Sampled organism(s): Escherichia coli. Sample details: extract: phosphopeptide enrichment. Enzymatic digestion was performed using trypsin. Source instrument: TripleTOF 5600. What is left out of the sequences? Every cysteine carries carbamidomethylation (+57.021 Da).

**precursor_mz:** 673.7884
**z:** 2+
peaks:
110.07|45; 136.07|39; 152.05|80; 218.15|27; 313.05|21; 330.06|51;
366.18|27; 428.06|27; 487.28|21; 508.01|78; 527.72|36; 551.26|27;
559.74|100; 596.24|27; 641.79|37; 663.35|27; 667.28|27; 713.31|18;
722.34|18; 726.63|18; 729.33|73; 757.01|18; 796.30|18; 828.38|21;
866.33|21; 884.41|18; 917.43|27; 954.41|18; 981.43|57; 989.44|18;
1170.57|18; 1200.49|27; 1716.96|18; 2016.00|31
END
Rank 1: DLHDDAEWM(+15.99)AK
Est. probability: 0.99
Mass error: +1.0 ppm
Share of listed intensity explained: 32%
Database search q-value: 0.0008
Precursor neutral mass: 1345.562 Da
Fragment assignments: y2 = 218.15; y4 = 551.26; y9++ = 559.74; b3 = 366.18; b5 = 596.24; b6 = 667.28; b7 = 796.30; b10 = 1200.49; p-CH4SO++ = 641.79; imm H = 110.07